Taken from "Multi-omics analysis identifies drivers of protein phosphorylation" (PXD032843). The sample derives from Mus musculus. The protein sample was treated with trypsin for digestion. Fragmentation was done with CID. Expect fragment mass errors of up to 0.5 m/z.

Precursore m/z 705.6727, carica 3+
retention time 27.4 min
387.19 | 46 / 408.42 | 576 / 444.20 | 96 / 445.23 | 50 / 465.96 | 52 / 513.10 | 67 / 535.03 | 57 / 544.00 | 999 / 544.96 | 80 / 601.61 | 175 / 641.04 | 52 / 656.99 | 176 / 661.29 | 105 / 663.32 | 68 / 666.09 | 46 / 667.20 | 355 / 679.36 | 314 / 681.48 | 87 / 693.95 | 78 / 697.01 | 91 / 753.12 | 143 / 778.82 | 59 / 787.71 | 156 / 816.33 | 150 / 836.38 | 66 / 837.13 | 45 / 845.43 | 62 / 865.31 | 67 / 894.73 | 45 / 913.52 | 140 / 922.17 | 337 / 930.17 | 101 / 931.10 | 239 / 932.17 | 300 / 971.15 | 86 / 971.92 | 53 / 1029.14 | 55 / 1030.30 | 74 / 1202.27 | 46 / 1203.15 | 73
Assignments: [(387.19, "y3 +PDR"), (408.42, "y5(2+) +AK[+229.1629]"), (601.61, "y9(2+)"), (666.09, "y10(2+) +E"), (753.12, "y12(2+) +SS"), (836.38, "y13(2+) +S[+79.9663]"), (444.20, "b2 +[+229.1629]-VD"), (971.15, "b14(2+)"), (656.99, "y10-18(2+)"), (787.71, "y13-98(2+)"), (922.17, "b14-98(2+)"), (544.00, "y8(2+) or b8(2+)"), (816.33, "b6-98 or b12-98(2+)"), (913.52, "b13(2+) or y6-17")]
First choice: [+229.1629]-VDS[+79.9663]SSEDGVDAK[+229.1629]PDR [0.65]; [+229.1629]-VDSSS[+79.9663]EDGVDAK[+229.1629]PDR [0.20]; [+229.1629]-VDSS[+79.9663]SEDGVDAK[+229.1629]PDR [0.15]
From protein: Caspase-7 (Casp7, P97864) | Neutral mass: 2113.996 Da